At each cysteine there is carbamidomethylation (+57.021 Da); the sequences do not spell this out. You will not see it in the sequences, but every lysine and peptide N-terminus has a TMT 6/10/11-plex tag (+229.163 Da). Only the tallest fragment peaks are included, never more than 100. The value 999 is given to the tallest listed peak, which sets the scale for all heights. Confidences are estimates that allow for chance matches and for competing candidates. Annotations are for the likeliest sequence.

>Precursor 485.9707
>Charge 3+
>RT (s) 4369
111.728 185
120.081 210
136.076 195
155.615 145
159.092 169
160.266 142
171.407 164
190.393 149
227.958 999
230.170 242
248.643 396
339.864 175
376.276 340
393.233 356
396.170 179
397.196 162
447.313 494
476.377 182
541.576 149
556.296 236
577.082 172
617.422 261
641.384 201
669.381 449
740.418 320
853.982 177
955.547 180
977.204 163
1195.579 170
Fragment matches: 376.276 y1; 447.313 y2; 617.422 y4; 393.233 b1; 556.296 b2; 669.381 b3; 740.418 b4; 641.384 a3; 136.076 imm. Y; 230.170 tag ion
Peptide matches:
* YYLAVGIAK | 99%
Mods: only the fixed ones
Calculated monoisotopic mass: 1454.8903 Da
Bonds covered: 7 of 8
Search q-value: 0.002
Observed mass: 1454.890 Da

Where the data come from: Sampled organism(s): Drosophila melanogaster. The study asks how the Cul4-DDB1 substrate receptor BRWD3 controls H3K4 methylation in Drosophila. Anti-HA immunoprecipitates from embryos expressing BRWD3-HA and from Oregon-R control embryos (three biological replicates each) were TMT-labelled, pooled and analysed together to find BRWD3 interactors. The sample: material: embryos; time: 18-24 h after egg laying; extract: anti-HA immunoprecipitation; mixed conditions: BRWD3-HA IP and Oregon-R control IP, 3 replicates each. Enzyme: trypsin. Instrument = Orbitrap Fusion; fragmentation = HCD.